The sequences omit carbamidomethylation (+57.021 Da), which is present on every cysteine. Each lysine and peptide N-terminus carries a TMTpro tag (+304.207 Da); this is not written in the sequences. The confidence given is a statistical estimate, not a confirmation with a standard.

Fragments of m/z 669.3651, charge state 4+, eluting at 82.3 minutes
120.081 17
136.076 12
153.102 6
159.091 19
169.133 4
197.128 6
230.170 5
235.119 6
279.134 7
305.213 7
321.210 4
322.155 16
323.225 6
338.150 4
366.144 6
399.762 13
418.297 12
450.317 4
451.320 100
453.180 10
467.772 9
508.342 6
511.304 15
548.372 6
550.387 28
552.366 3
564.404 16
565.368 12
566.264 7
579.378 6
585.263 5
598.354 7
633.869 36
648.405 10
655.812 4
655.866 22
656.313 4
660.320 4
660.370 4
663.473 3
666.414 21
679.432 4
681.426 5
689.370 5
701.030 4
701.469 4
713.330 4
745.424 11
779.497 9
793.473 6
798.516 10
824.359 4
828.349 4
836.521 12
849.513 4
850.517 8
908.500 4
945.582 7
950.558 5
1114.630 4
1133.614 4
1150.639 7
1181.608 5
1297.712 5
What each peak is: {"451.320": "y1+ +K", "550.387": "y2+ +V", "679.432": "y3+ +E", "793.473": "y4+ +N", "908.500": "y5+ +D", "1181.608": "y7+ +SW", "689.370": "y9++ +PV", "418.297": "b1+ +I", "565.368": "b2+ +F", "666.414": "b3+ +T", "779.497": "b4+ +L", "836.521": "b5+ +G", "950.558": "b6+ +N", "1150.639": "b8+ +AE", "1297.712": "b9+ +F", "648.405": "b3-H2O+", "1133.614": "b8-NH3+", "169.133": "int. PV-CO", "197.128": "int. PV", "585.263": "int. PVSWD", "120.081": "Imm-F", "159.091": "Imm-W", "305.213": "whole tag"}
Putative peptide: IFTLGNAEFPVSWDNEVK
Confidence: firm, 99%
Mods: only the fixed ones
Monoisotopic mass: 2673.4299 Da
Precursor mass error: +0.5 ppm
Bonds covered: 14 of 17
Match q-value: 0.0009
Protein's organism: Mus musculus
Observed mass: 2673.431 Da

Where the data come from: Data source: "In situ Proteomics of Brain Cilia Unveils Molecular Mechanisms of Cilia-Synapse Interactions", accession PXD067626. Sample origin: Mus musculus. Sample details: extract: streptavidin-enriched biotinylated proteins; fraction: fraction 9. The protease here was trypsin. Peptide fragmentation: HCD.